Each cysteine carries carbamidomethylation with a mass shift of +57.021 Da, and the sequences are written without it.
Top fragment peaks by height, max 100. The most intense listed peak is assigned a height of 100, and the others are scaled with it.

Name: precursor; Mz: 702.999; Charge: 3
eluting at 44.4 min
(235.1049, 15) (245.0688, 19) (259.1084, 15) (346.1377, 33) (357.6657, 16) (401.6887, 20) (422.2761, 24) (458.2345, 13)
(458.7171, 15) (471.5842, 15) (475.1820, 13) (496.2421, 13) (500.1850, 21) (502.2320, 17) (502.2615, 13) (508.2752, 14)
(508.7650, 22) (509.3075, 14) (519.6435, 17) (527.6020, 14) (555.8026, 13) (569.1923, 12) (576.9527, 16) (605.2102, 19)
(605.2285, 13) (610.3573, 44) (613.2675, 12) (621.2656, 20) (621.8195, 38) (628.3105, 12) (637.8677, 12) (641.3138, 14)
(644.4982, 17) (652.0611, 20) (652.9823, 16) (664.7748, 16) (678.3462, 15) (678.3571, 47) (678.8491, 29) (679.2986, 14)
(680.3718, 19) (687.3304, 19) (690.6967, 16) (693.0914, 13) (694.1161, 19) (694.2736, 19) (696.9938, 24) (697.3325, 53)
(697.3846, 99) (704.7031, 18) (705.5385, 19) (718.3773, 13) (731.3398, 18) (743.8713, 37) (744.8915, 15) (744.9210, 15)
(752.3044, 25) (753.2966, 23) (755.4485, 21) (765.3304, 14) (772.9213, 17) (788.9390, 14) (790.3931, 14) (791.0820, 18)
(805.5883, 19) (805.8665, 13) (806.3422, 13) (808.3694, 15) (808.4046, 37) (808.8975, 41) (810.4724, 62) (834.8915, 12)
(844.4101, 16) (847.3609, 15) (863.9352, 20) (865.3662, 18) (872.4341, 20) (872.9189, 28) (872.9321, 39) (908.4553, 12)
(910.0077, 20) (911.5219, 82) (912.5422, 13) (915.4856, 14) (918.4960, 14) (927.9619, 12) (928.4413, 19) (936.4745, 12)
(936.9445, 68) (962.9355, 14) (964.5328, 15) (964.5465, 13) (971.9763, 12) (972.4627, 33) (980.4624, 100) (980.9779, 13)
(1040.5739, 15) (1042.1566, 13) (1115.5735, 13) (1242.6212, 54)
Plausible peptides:
#1 FSEQEMLSDETLSTSFKK, probability 0.99
PTMs: none | Calculated mass: 2105.9827 Da | Intensity explained: 46%
Ions assigned: 235.1049 [b2], 346.1377 [b3-H2O], 422.2761 [y3], 475.1820 [b4-NH3], 502.2320 [int QEML], 509.3075 [y4], 610.3573 [y5], 621.8195 [y11^2], 678.3571 [y12^2], 680.3718 [y6-NH3], 696.9938 [precursor-H2O^3], 697.3325 [precursor-NH3^3], 697.3846 [y6], 743.8713 [y13^2], 752.3044 [b6], 808.4046 [y14^2], 810.4724 [y7], 847.3609 [b7-H2O], 865.3662 [b7], 872.4341 [y15^2], 872.9321 [y15^2 iso1], 911.5219 [y8], 928.4413 [y16-NH3^2], 936.9445 [y16^2], 980.4624 [y17^2], 1040.5739 [y9], 1242.6212 [y11]

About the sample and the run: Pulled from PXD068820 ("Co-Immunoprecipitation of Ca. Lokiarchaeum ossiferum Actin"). The material is from Candidatus Lokiarchaeum ossiferum. Conditions of this sample: material: formaldehyde-crosslinked cell lysate; treatment: anti-Lokiactin antibody pull-down; extract: immunoprecipitation, on-bead digest. The protein sample was treated with trypsin for digestion. The peptides were measured on timsTOF HT.